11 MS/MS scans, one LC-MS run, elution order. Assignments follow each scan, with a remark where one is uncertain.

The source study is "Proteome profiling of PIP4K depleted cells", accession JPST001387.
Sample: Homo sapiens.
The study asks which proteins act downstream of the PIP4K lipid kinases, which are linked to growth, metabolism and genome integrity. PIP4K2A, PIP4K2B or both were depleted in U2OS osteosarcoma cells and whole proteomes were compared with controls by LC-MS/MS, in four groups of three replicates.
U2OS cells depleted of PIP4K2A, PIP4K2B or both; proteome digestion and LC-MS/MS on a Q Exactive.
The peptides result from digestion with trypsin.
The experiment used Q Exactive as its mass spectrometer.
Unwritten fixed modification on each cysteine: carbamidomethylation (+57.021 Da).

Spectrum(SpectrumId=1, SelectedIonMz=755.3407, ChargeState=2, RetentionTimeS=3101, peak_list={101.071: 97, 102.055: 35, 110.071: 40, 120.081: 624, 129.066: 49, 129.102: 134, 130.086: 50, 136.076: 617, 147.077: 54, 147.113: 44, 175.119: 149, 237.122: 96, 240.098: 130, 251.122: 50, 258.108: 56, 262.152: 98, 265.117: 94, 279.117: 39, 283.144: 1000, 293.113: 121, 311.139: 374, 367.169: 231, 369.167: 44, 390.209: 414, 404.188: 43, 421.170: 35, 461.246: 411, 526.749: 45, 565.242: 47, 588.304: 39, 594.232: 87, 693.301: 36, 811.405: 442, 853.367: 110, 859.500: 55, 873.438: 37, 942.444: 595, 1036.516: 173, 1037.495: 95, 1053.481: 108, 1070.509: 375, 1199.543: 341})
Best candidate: FYEQMN[-17.0265]GPVAGASR (confidence 0.70)
Fragment annotation:
y1+	175.119
y2+	262.152
y4+	390.209
y5+	461.246
y9+	811.405
y10+	942.444
y11+	1070.509
y12+	1199.543
b2+	311.139
y11-NH3+	1053.481
y11-H2O++	526.749
a2+	283.144
internal AG	129.066
internal EQ-H2O	240.098
internal EQ	258.108
internal YE-CO	265.117
internal YE	293.113
internal YEQ	421.170
imm Q	101.071
imm E	102.055
imm F	120.081
imm Y	136.076

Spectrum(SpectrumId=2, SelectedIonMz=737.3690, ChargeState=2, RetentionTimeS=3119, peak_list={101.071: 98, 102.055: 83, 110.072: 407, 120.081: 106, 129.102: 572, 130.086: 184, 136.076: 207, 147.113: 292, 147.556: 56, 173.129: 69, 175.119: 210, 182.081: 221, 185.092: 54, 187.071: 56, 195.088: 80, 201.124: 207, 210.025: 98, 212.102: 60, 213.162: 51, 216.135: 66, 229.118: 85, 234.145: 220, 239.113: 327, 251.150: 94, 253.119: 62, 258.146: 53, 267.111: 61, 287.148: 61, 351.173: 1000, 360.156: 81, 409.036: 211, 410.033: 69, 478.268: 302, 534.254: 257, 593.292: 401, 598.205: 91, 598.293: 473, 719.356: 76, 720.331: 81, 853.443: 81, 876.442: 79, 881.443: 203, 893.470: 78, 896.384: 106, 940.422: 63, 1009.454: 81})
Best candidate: [+43.0058]-SRPVDPSVPFDSK (confidence 0.35)
Fragment annotation:
y1+	147.113
y2+	234.145
y5+	593.292
y8+	876.442
b2+	287.148
b5+	598.293
b8+	881.443
y1-H2O+	129.102
y1-NH3+	130.086
y2-H2O+	216.135
internal PFD	360.156
imm F	120.081

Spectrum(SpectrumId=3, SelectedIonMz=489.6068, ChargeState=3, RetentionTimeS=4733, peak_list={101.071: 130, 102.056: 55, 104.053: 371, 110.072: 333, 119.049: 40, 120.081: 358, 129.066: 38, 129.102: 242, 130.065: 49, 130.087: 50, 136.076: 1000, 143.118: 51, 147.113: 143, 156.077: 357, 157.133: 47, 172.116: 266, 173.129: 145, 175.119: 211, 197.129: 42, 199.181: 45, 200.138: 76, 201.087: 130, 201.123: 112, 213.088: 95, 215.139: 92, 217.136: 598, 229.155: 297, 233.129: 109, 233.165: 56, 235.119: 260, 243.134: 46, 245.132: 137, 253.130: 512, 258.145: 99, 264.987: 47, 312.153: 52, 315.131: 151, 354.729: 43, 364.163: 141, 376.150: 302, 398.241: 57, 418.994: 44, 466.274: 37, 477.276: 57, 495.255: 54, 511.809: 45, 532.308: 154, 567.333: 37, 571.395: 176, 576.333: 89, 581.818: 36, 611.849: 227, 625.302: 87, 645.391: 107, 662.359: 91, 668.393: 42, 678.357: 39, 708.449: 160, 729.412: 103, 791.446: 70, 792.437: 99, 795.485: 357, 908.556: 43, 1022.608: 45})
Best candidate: MLAENISHGLLLR (confidence 0.90)
Fragment annotation:
y1+	175.119
y5+	571.395
y6+	708.449
y6++	354.729
y7+	795.485
y7++	398.241
y8+	908.556
y9+	1022.608
y9++	511.809
y10++	576.333
y11++	611.849
y12++	668.393
b2+	245.132
y10-H2O++	567.333
a2+	217.136
internal AEN	315.131
imm E	102.056
imm M	104.053
imm H	110.072

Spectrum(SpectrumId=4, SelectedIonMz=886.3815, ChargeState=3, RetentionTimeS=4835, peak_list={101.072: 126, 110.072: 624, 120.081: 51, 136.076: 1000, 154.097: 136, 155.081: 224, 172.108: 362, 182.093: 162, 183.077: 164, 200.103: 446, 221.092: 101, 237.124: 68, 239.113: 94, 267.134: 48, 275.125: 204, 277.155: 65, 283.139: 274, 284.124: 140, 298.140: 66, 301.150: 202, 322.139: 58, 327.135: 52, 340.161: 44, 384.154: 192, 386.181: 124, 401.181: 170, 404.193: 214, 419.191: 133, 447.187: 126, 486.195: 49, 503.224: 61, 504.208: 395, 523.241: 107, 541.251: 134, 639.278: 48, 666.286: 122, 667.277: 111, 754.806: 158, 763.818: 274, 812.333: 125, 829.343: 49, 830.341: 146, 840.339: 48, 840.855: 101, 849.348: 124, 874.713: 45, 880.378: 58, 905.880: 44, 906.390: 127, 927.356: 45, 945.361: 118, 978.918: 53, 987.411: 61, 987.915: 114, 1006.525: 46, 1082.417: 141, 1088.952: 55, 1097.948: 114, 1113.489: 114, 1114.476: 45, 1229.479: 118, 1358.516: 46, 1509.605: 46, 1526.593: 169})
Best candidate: QATYGYYLGNPAEFHDSSDHHTF (confidence 0.99)
Fragment annotation:
y2+	267.134
y3+	404.193
y4+	541.251
y7+	830.341
y8+	945.361
y9+	1082.417
y10+	1229.479
y11+	1358.516
y13++	763.818
y15++	849.348
y16++	905.880
y17++	987.411
b2+	200.103
b3+	301.150
y3-H2O+	386.181
y4-H2O+	523.241
y7-H2O+	812.333
y8-H2O+	927.356
y13-H2O++	754.806
y15-H2O++	840.339
y17-NH3++	978.918
y19-NH3++	1088.952
b2-H2O+	182.093
b2-NH3+	183.077
b3-H2O+	283.139
b3-NH3+	284.124
b4-NH3+	447.187
b5-H2O+	503.224
b5-NH3+	504.208
b6-H2O+	666.286
b6-NH3+	667.277
b7-H2O+	829.343
b10-H2O+	1113.489
b10-NH3+	1114.476
a1+	101.072
a2+	172.108
p-H2O+++	880.378
internal YG	221.092
internal HT	239.113
internal HH	275.125
internal YL	277.155
internal PAE	298.140
internal TYG	322.139
internal YY	327.135
internal GNPA	340.161
internal YGY	384.154
imm H	110.072
imm F	120.081
imm Y	136.076
y17++ isotope	987.915

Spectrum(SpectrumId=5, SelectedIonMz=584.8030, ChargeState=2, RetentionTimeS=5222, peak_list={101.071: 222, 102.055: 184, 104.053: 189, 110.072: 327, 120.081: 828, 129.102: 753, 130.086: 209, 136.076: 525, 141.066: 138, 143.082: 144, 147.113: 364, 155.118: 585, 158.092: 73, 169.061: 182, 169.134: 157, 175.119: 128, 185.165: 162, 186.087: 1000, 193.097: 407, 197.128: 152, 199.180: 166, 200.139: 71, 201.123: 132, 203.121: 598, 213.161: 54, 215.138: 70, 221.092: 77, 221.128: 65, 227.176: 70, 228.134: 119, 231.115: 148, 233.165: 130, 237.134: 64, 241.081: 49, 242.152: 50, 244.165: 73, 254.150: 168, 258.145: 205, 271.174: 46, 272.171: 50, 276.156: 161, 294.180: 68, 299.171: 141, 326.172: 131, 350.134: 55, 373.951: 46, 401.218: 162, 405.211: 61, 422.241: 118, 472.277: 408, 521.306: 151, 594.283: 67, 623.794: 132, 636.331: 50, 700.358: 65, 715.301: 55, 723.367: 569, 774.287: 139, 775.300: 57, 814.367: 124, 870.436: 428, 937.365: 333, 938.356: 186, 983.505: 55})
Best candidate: ANLFSDVQFK (confidence 0.99)
Fragment annotation:
y1+	147.113
y2+	294.180
y3+	422.241
y4+	521.306
y5+	636.331
y6+	723.367
y7+	870.436
b2+	186.087
b3+	299.171
y1-H2O+	129.102
y1-NH3+	130.086
y3-NH3+	405.211
b2-NH3+	169.061
a2+	158.092
a3+	271.174
internal FSD	350.134
imm Q	101.071
imm F	120.081

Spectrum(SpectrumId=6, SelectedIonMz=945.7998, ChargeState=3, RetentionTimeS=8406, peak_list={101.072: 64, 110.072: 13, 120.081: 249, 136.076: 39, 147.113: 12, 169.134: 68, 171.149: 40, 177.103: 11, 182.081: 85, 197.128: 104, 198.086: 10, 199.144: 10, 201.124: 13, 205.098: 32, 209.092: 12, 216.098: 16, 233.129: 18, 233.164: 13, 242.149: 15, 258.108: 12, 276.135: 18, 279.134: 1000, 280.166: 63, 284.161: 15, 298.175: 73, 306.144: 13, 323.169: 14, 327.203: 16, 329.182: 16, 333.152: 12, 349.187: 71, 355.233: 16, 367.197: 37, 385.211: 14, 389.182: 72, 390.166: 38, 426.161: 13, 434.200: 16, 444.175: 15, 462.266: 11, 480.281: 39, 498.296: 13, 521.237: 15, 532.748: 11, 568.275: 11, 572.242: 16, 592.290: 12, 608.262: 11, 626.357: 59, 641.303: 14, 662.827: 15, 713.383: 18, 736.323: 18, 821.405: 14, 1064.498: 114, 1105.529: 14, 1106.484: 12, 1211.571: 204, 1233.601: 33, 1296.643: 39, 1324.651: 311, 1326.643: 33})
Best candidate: VVQELDHGGEFIPVTSLQSSTGFQPY (confidence 0.90)
Fragment annotation:
y1+	182.081
y2+	279.134
b2+	199.144
b3+	327.203
b10+	1064.498
b10++	532.748
b11+	1211.571
b12+	1324.651
b12++	662.827
y3-H2O+	389.182
y3-NH3+	390.166
a2+	171.149
internal PV-CO	169.134
internal GF-CO	177.103
internal PV	197.128
internal QS-H2O	198.086
internal VT	201.124
internal GF	205.098
internal QS	216.098
internal LQ	242.149
internal QE	258.108
internal FQ	276.135
internal PVT-H2O	280.166
internal PVT	298.175
internal TGF	306.144
internal SLQ	329.182
internal GFQ	333.152
internal TGFQ	434.200
imm Q	101.072
imm H	110.072
imm F	120.081
imm Y	136.076

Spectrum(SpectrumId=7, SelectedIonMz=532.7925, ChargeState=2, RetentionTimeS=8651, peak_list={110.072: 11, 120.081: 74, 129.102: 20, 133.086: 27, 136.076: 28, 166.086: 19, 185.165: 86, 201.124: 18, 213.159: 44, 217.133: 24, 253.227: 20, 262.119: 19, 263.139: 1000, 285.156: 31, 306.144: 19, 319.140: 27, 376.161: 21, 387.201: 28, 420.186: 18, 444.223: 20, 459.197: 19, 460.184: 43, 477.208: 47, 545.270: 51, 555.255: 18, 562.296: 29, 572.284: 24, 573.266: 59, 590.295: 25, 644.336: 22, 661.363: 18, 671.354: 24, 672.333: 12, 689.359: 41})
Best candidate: IVTGFNGIPF (confidence 0.70)
Fragment annotation:
y1+	166.086
y2+	263.139
b2+	213.159
b7+	689.359
b7-H2O+	671.354
b7-NH3+	672.333
a2+	185.165
a7+	661.363
internal VT	201.124
internal FN	262.119
internal NGI	285.156
internal TGF	306.144
internal GFN	319.140
internal GFNG	376.161
internal TGFN	420.186
imm F	120.081

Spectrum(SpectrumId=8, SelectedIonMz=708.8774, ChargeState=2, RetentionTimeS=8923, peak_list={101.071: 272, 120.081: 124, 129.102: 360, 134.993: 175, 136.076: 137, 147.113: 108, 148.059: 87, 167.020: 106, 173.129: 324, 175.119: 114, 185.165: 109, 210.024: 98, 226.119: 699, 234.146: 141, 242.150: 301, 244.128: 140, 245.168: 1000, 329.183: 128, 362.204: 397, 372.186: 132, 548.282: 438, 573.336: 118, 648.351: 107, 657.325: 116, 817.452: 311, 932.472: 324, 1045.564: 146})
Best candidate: [+43.0058]-SIQLDGLVWGASK (confidence 0.90)
Fragment annotation:
y1+	147.113
y2+	234.146
y4+	362.204
y5+	548.282
y8+	817.452
y9+	932.472
y10+	1045.564
b2+	244.128
b3+	372.186
b6+	657.325
y1-H2O+	129.102
b2-H2O+	226.119
internal IQ	242.150
imm Q	101.071

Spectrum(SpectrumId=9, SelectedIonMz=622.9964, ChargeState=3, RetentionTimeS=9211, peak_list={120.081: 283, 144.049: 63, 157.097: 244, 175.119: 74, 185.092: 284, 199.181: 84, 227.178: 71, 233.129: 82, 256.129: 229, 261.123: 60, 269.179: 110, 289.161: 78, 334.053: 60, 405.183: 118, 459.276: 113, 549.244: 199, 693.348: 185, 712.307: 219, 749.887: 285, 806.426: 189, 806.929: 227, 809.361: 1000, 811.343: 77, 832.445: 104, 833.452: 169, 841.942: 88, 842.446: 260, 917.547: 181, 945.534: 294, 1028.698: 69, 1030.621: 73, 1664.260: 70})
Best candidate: unassigned

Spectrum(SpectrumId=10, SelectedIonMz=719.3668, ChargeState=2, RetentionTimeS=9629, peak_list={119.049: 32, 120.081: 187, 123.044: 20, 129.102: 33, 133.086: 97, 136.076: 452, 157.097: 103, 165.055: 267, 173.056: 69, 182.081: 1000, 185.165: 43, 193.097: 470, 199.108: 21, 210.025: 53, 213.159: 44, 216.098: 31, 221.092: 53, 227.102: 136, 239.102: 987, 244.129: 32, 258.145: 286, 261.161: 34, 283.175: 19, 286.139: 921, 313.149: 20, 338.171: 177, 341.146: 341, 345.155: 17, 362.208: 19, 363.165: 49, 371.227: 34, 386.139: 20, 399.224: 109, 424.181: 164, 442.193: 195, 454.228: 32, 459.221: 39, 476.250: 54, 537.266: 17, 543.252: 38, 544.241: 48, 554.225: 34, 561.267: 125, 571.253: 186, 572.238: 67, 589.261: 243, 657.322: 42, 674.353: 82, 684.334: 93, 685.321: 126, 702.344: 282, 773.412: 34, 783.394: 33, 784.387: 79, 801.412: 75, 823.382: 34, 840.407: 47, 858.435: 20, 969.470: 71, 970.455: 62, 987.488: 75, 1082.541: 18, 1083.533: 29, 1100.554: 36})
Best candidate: DGLLPENTFIVGY (confidence 0.99)
Fragment annotation:
y1+	182.081
y2+	239.102
y3+	338.171
b2+	173.056
b3+	286.139
b4+	399.224
b8+	840.407
b10+	1100.554
y2-H2O+	221.092
b8-NH3+	823.382
b9-H2O+	969.470
b9-NH3+	970.455
b10-H2O+	1082.541
b10-NH3+	1083.533
a3+	258.145
a4+	371.227
internal VG-CO	129.102
internal VG	157.097
internal IV-CO	185.165
internal PE-CO	199.108
internal IV	213.159
internal NT	216.098
internal PE	227.102
internal FI	261.161
internal PEN	341.146
internal NTF-H2O	345.155
internal TFI	362.208
internal NTF	363.165
internal PENT	442.193
internal LPEN	454.228
internal NTFI	476.250
internal PENTF	589.261
internal PENTFI	702.344
imm F	120.081
imm Y	136.076

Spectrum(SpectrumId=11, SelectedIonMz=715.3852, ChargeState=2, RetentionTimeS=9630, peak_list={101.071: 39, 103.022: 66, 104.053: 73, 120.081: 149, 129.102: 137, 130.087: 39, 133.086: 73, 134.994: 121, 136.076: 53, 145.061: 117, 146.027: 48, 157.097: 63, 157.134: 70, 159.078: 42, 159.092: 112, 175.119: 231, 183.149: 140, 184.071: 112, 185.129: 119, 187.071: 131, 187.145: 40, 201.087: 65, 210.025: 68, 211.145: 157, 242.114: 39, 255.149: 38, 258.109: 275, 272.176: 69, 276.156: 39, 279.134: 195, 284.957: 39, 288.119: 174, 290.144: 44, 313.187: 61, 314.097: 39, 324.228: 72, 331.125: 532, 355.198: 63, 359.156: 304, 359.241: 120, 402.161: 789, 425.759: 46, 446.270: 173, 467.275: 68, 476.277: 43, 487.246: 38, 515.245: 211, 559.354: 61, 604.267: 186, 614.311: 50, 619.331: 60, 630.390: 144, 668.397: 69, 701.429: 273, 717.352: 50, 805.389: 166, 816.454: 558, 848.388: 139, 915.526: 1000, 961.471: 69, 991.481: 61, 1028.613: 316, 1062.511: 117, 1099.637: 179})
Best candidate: [+43.0058]-TGEAIVDAALSALR (confidence 0.90)
Fragment annotation:
y1+	175.119
y3+	359.241
y4+	446.270
y5+	559.354
y6+	630.390
y7+	701.429
y8+	816.454
y9+	915.526
y10+	1028.613
y11+	1099.637
b1+	145.061
b3+	331.125
b4+	402.161
b5+	515.245
b6+	614.311
b2-H2O+	184.071
internal AI-CO	157.134
internal SA	159.078
internal AI	185.129
internal GE	187.071
internal EA	201.087
internal GEA	258.109